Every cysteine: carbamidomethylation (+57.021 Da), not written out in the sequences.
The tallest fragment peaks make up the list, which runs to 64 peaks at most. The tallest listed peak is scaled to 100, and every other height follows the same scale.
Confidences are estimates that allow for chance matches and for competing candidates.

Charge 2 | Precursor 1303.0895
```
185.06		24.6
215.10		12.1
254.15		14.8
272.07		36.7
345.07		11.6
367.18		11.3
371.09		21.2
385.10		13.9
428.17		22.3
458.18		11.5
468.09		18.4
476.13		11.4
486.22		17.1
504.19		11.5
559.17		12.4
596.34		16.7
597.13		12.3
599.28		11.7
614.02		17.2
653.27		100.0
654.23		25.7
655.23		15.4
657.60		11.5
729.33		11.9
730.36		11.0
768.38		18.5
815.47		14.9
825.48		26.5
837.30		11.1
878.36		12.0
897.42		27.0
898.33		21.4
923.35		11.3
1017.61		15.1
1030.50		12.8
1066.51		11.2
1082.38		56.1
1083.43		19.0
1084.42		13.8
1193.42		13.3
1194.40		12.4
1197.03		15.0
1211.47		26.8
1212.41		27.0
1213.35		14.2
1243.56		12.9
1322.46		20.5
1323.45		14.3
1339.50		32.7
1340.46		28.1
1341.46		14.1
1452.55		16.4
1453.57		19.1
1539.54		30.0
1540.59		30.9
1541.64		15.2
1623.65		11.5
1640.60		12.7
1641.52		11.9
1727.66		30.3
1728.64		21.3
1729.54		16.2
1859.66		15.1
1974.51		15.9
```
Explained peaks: y_1 = 185.06, y_2 = 371.09, y_3 = 428.17, y_5 = 596.34, y_6 = 653.27, y_7 = 768.38, y_8 = 897.42, y_10 = 1082.38, y_11 = 1211.47, y_12 = 1339.50, y_13 = 1452.55, y_14 = 1539.54, y_15 = 1640.60, y_16 = 1727.66, b_5 = 504.19, b_8 = 878.36, b_10 = 1066.51, y_11-H2O = 1193.42, y_12-NH3 = 1322.46, y_15-NH3 = 1623.65, b_3-H2O = 272.07, b_4-H2O = 385.10, b_5-H2O = 486.22, b_7-H2O = 729.33, a_5 = 476.13, y_6 isotope = 654.23, y_10 isotope = 1083.43, y_12-NH3 isotope = 1323.45, y_12 isotope = 1340.46, y_14 isotope = 1540.59, y_15 isotope = 1641.52, y_16 isotope = 1728.64
Assignment: STTLTQDMSTSLQEGQEDGPAGWR[Label:13C(6)15N(4)]
Assignment confidence: 99%
Lower-ranked matches: none
PTMs: a heavy SILAC label on R24
Cleavages seen: 15 of 23
Protein's organism: Homo sapiens
Precursor neutral mass: 2604.164 Da

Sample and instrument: The sample was taken from Homo sapiens. What were the spectra measured on? Orbitrap Fusion. Fragment masses are of low resolution, good to about 0.5 m/z.